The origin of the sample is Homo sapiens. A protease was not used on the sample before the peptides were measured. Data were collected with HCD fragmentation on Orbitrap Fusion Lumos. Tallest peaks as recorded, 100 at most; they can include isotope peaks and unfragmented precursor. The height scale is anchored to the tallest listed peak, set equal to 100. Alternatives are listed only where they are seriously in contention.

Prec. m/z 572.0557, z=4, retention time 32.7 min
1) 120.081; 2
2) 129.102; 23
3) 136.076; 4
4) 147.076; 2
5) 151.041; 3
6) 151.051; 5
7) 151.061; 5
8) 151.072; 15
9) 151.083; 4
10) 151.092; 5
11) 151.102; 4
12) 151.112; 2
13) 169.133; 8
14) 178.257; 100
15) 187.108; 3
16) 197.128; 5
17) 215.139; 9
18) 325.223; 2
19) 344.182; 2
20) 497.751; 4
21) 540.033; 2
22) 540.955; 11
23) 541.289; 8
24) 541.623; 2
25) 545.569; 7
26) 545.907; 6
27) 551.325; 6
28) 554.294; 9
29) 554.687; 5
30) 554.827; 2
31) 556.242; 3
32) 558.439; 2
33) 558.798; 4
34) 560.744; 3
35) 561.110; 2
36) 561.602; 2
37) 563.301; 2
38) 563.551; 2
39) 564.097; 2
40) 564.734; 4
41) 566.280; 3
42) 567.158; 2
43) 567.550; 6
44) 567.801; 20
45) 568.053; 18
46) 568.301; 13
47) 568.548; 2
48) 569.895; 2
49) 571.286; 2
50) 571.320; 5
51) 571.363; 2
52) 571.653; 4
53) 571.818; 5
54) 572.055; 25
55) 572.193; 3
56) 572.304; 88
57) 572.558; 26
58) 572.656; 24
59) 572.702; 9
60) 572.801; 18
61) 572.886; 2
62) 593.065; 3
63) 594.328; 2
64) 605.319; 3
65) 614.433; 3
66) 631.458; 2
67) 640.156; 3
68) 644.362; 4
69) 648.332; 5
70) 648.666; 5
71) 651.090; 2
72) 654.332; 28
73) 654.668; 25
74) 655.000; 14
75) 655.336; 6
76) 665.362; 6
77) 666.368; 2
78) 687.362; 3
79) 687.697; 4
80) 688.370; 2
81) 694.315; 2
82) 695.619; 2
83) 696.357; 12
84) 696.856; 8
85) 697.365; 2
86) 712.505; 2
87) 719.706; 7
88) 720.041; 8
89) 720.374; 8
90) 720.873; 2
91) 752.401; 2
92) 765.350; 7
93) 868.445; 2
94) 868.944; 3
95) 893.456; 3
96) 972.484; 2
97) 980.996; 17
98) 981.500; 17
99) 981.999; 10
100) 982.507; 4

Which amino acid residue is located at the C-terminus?
E (glutamate).

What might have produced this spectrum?
KPVPQDTKFIHTKANRFEE, almost certain

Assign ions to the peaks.
120.081: imm. F, 325.223: b3, 497.751: y8²⁺, 540.033: y18⁴⁺, 540.955: y13³⁺, 541.289: y13³⁺ isotope, 541.623: y13³⁺ 2nd isotope, 566.280: y9²⁺, 567.550: parent-H2O⁴⁺, 567.801: parent-NH3⁴⁺, 568.053: parent-NH3⁴⁺ isotope, 568.301: parent-NH3⁴⁺ 2nd isotope, 568.548: parent-NH3⁴⁺ 3rd isotope, 572.055: parent⁴⁺, 648.332: b6-NH3, 654.332: y16³⁺, 654.668: y16³⁺ isotope, 655.000: y16³⁺ 2nd isotope, 655.336: y16³⁺ 3rd isotope, 665.362: b6, 666.368: b6 isotope, 687.362: y17³⁺, 687.697: y17³⁺ isotope, 694.315: y5, 696.357: y11²⁺, 696.856: y11²⁺ isotope, 719.706: y18³⁺, 720.041: y18³⁺ isotope, 720.374: y18³⁺ 2nd isotope, 765.350: y6, 868.445: y14²⁺, 868.944: y14²⁺ isotope, 893.456: y7, 980.996: y16²⁺, 981.500: y16²⁺ isotope, 981.999: y16²⁺ 2nd isotope, 982.507: y16²⁺ 3rd isotope